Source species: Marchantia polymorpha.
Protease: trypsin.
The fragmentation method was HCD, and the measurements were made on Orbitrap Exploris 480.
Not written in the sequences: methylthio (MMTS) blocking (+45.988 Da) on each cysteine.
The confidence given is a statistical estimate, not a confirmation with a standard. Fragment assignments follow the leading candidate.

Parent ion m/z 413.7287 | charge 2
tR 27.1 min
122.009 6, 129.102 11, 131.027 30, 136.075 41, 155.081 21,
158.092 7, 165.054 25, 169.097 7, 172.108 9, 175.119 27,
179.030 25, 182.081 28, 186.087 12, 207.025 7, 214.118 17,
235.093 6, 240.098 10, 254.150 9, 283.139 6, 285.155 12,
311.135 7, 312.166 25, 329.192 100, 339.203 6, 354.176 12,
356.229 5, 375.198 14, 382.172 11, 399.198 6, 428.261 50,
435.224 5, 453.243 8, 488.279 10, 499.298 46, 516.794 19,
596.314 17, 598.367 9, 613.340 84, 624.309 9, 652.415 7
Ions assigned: 175.119 -> y1 +R, 329.192 -> y3 +PG, 428.261 -> y4 +V, 499.298 -> y5 +A, 613.340 -> y6 +N, 214.118 -> b3 +GGV, 399.198 -> b5 +NA, 158.092 -> y1-NH3, 312.166 -> y3-NH3, 596.314 -> y6-NH3, 311.135 -> b4-NH3, 382.172 -> b5-NH3, 155.081 -> int(PG), 186.087 -> int(NA), 254.150 -> int(VPG), 285.155 -> int(VNA)
Sequence: GGVNAVPGR (prob. 99%)
Mass error: -3.4 ppm | Residues whose order the peaks leave open: G1-V3, P7-G8